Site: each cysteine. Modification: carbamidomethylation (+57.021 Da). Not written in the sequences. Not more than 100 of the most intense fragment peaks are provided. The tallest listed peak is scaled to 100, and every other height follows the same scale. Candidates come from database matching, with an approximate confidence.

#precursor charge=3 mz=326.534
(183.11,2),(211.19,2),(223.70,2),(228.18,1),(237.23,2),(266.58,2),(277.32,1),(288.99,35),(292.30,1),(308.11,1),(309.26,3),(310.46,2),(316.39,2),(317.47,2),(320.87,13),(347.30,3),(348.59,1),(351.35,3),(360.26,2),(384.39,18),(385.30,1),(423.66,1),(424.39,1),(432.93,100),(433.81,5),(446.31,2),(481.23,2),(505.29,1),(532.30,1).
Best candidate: LPALHVTAR
Estimated confidence: secure
Alternative assignments: none in contention
Modifications: none
Explained intensity: 81%
Bonds covered: 3 of 8
Protein match: Ankyrin-2 (CGI_10019530, K1Q086)
Location: 201-209
Residues whose order the peaks leave open: A3-V6, T7-R9
Ions assigned: 211.19 (b2), 288.99 (y8³⁺), 316.39 (b6²⁺), 320.87 (precursor-H2O³⁺), 347.30 (y3), 384.39 (y7²⁺), 432.93 (y8²⁺)

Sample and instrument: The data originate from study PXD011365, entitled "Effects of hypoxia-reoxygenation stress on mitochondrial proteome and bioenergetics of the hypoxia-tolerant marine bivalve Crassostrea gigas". The sample comes from Magallana gigas. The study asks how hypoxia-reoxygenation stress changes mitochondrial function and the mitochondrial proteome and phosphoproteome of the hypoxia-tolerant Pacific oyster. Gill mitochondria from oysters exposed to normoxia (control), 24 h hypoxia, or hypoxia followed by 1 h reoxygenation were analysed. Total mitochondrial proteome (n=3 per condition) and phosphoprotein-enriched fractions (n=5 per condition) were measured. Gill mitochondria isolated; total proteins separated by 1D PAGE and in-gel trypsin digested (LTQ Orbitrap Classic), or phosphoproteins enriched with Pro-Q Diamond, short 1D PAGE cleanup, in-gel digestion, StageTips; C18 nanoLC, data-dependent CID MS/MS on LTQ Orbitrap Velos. Protease: trypsin. Fragment m/z values are accurate only to about 0.5.